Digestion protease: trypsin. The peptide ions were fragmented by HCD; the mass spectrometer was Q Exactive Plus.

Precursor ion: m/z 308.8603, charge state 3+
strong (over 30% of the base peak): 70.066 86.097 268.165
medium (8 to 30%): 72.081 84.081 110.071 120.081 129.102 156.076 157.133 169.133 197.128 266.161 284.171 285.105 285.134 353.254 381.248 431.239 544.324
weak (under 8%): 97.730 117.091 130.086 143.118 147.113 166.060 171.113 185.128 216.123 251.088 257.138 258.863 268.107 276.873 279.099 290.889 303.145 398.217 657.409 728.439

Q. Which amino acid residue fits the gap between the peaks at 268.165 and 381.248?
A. It works out to 113.083, which fits leucine or isoleucine (L/I) (residue mass 113.084).

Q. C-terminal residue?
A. Lysine [K].

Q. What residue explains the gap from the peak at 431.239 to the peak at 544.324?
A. The residue mass of leucine or isoleucine (L/I) is 113.084, which matches the gap of 113.085.

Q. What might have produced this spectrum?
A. PVALLFHK
Match probability: 0.99

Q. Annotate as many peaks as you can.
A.
  86.097 imm L/I
  70.066 imm P
  268.165 b3
  120.081 imm F
  72.081 imm V
  285.134 int(FH)
  110.071 imm H
  169.133 a2
  284.171 y2
  197.128 b2
  431.239 y3
  84.081 imm K-NH3
  266.161 y2-H2O
  381.248 b4
  353.254 a4
  157.133 int(AL-CO)
  129.102 y1-H2O
  544.324 y4
  147.113 y1
  130.086 y1-NH3
  143.118 int(VA-CO)
  657.409 y5
  171.113 int(VA)
  728.439 y6
  257.138 int(FH-CO)
  398.217 int(LFH)
  185.128 int(AL)
  216.123 y3++

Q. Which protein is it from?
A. Phosphatidylinositol 3,4,5-trisphosphate 3-phosphatase and dual-specificity protein phosphatase PTEN (Pten, O08586), residues 190 to 197.

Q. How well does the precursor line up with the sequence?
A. Referenced to the computed m/z of 308.8604, the error is -0.2 ppm.

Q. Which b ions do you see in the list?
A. b2, b3 and b4.